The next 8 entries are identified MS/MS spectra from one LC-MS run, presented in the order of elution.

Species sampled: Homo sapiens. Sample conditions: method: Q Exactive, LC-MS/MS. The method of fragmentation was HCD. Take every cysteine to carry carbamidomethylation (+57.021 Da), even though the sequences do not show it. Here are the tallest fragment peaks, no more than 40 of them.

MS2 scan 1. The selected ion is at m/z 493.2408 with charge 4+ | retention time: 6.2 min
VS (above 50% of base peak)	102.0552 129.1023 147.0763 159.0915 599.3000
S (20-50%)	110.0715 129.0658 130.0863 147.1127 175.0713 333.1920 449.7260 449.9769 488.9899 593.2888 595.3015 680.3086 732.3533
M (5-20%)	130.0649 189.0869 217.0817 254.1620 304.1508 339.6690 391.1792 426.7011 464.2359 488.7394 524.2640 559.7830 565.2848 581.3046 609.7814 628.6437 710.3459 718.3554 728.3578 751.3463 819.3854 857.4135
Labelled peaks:
102.06,imm. E
110.07,imm. H
129.10,y1-H2O
130.09,y1-NH3
147.08,a2
147.11,y1
159.09,imm. W
175.07,b2
189.09,int SE-CO
217.08,int SE
254.16,int PR
333.19,y2
391.18,b7++
426.70,b8++
449.73,y15++++
449.98,y15++++ M+1
488.74,precursor-H2O++++
488.99,precursor-NH3++++
524.26,y8++
559.78,y9++
565.28,b5
595.30,y10++
599.30,y15+++
819.39,b15++
Likeliest peptide: SSPRHSEAATAQREEWK
Match confidence: 90%
Calculated mass: 1968.9402 Da
Matched intensity: 73%
From protein: Heterogeneous nuclear ribonucleoprotein D0 (HNRNPD, Q14103)
Order taken from the database: P3-H5, S6-E7, T10-E15

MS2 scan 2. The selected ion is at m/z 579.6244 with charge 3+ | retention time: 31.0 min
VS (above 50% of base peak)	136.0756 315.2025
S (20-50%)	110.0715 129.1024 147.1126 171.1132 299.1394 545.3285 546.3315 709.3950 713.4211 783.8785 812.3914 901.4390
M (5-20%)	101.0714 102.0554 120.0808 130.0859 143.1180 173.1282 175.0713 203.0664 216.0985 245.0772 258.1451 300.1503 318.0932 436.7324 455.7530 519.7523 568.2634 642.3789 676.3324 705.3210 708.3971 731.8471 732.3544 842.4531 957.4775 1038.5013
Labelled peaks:
101.07,imm. Q
102.06,imm. E
110.07,imm. H
129.10,y1-H2O
130.09,y1-NH3
136.08,imm. Y
143.12,a2
147.11,y1
171.11,b2
216.10,int SQ
258.15,b3
519.75,y8++
568.26,y4
676.33,y11++
705.32,y5
731.85,y12-NH3++
732.35,y12-NH3++ M+1
783.88,y13++
812.39,y14++
901.44,y7
1038.50,y8
Likeliest peptide: LGSQEALHPVHYEEK
Match confidence: 99%
Calculated mass: 1735.8529 Da
Matched intensity: 57%
From protein: Amine oxidase [flavin-containing] A (MAOA, P21397)
Order taken from the database: E5-L7, P9-V10, Y12-E14

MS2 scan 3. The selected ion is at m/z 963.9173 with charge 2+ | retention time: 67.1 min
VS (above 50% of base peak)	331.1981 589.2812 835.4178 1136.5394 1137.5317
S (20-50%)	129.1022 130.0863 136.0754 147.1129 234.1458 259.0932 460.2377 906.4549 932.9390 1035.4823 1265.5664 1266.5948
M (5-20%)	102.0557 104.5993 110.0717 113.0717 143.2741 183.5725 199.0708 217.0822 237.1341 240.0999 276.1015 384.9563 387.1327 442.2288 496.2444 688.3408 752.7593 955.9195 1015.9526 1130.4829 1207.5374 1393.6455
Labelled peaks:
102.06,imm. E
129.10,y1-H2O
130.09,y1-NH3
147.11,y1
199.07,int SE-H2O
217.08,int SE
234.15,y2
259.09,int EE
276.10,b3
331.20,y3
387.13,b4-H2O
442.23,y4-H2O
460.24,y4
589.28,y5
688.34,y6
835.42,y7
906.45,y8
1035.48,y9
1136.54,y10
1265.57,y11
1393.65,y12
Likeliest peptide: GMSEEQETEAFVEEPSK
Match confidence: 99%
Calculated mass: 1925.8201 Da
Matched intensity: 68%
From protein: U2 snRNP-associated SURP motif-containing protein (U2SURP, O15042)
Order taken from the database: G1-S3

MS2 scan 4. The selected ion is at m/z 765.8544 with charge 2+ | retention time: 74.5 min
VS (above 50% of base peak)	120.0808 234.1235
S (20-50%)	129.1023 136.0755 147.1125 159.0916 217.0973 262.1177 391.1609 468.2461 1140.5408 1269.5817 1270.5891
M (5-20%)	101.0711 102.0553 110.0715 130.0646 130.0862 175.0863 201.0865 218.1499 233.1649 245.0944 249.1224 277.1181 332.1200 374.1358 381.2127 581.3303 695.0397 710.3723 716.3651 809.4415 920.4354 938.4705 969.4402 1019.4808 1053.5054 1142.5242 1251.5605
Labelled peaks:
102.06,imm. E
120.08,imm. F
129.10,y1-H2O
130.09,y1-NH3
136.08,imm. Y
147.11,y1
218.15,y2
234.12,a2
245.09,b2-NH3
249.12,int FE-CO
262.12,b2
277.12,int FE
374.14,b3-NH3
381.21,y3
391.16,b3
468.25,y4
581.33,y5
710.37,y6
809.44,y7
1053.51,y9
1140.54,y10
1251.56,y11-H2O
1269.58,y11
1270.59,y11 M+1
Likeliest peptide: NFESDEVELSYAK
Match confidence: 99%
Calculated mass: 1529.6886 Da
Matched intensity: 77%
From protein: Heterogeneous nuclear ribonucleoprotein U (HNRNPU, Q00839)
Order taken from the database: N1-F2, D5-E6

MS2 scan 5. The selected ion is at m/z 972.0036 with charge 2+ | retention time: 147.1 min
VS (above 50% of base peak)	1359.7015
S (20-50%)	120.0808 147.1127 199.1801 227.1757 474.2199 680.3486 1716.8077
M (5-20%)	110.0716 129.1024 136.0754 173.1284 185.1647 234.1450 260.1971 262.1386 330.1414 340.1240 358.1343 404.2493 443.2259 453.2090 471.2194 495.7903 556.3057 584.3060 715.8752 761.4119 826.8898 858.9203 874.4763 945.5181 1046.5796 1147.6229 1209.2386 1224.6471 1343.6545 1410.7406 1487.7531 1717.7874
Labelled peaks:
129.10,y1-H2O
147.11,y1
199.18,a2
227.18,b2
234.15,y2
404.25,y4
556.31,a7
584.31,b7
680.35,y13++
715.88,y14++
761.41,y7
858.92,y18++
874.48,y8
945.52,y9
1046.58,y10
1147.62,y11
1359.70,y13
1487.75,y15
1716.81,y18
Likeliest peptide: IIGN[Deamidated]GGAPDTTALDELGLSK
Match confidence: 99%
Calculated mass: 1941.9895 Da
Matched intensity: 62%
From protein: Carbamoyl-phosphate synthase [ammonia], mitochondrial (CPS1, P31327)
Order taken from the database: G3-G5, P8-D9, D14-L16, G17-L18

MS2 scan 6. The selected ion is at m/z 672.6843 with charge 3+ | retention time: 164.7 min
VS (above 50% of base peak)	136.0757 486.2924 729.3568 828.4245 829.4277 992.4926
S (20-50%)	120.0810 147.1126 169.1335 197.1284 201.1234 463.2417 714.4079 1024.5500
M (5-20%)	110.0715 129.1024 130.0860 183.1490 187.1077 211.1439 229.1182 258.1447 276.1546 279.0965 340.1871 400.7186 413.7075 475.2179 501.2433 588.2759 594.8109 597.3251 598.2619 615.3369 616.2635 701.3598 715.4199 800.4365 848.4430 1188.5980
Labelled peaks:
110.07,imm. H
129.10,y1-H2O
130.09,y1-NH3
136.08,imm. Y
147.11,y1
169.13,int VP-CO
183.15,int PL-CO
197.13,int VP
201.12,a2
211.14,int PL
229.12,b2
258.14,y2-H2O
276.15,y2
279.10,int YD
340.19,int EPL
463.24,b8++
475.22,int PVYD
486.29,y4
501.24,int LYSH
594.81,y10++
597.33,y5-H2O
598.26,b5-H2O
615.34,y5
701.36,b12++
714.41,y6
729.36,b6
828.42,b7
829.43,y7
992.49,y8
1024.55,b9
Likeliest peptide: DLYSHLVPVYDVEPLEK
Match confidence: 99%
Calculated mass: 2015.0252 Da
Matched intensity: 88%
From protein: Pre-mRNA-processing-splicing factor 8 (PRPF8, Q6P2Q9)
Order taken from the database: D1-L2, Y3-L6, P14-L15

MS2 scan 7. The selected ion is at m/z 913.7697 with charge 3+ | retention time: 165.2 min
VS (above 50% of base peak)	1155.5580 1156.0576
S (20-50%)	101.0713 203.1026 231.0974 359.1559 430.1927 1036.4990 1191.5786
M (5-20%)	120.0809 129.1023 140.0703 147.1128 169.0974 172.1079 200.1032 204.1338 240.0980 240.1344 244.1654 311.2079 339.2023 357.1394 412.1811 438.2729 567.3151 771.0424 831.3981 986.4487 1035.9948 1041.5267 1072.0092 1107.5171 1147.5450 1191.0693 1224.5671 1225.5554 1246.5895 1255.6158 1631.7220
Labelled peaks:
101.07,imm. Q
120.08,imm. F
129.10,y1-H2O
147.11,y1
169.10,int AP
172.11,int QA-CO
200.10,int QA
203.10,a2
204.13,y2
231.10,b2
240.13,int APA
339.20,int PAAV
359.16,b3
412.18,b4-H2O
430.19,b4
438.27,int PAAVV
567.32,int PAAVVE
1035.99,y18++
1036.50,y9
1155.56,y21++
1156.06,y21++ M+1
1191.07,y22++
1191.58,y22++ M+1
1224.57,y11
1246.59,y23-NH3++
Likeliest peptide: TEQAPAAVVELENYGMPFSRTEDGK
Match confidence: 90%
Calculated mass: 2738.2858 Da
Matched intensity: 80%
From protein: Succinate dehydrogenase [ubiquinone] flavoprotein subunit, mitochondrial (SDHA, P31040)
Order taken from the database: T1-E2, P5-A7, V8-Y14, G15-M16, P17-D23

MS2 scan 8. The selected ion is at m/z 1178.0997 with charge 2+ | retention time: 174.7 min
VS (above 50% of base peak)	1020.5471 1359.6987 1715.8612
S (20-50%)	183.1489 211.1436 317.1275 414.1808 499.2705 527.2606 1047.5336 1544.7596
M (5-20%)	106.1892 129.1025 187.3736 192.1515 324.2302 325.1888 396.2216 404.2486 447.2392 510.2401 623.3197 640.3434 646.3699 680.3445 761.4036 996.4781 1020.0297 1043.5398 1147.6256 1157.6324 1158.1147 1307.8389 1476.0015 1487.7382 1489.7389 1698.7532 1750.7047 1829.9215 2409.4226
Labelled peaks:
129.10,y1-H2O
183.15,int PI-CO
211.14,int PI
317.13,b3
396.22,int ANPI
404.25,y4
414.18,b4
510.24,b5-NH3
527.26,b5
623.32,b6-NH3
640.34,b6
646.37,y6
680.34,y13++
761.40,y7
996.48,b11
1020.03,y21++
1147.63,y11
1359.70,y13
1487.74,y15
1544.76,y16
1715.86,y18
Likeliest peptide: MANPIIGNGGAPDTTALDELGLSK
Match confidence: 90%
Calculated mass: 2354.1788 Da
Matched intensity: 65%
From protein: Carbamoyl-phosphate synthase [ammonia], mitochondrial (CPS1, P31327)
Order taken from the database: M1-N3, G7-N8, G10-A11, P12-D13, T14-L17, E19-L20, G21-K24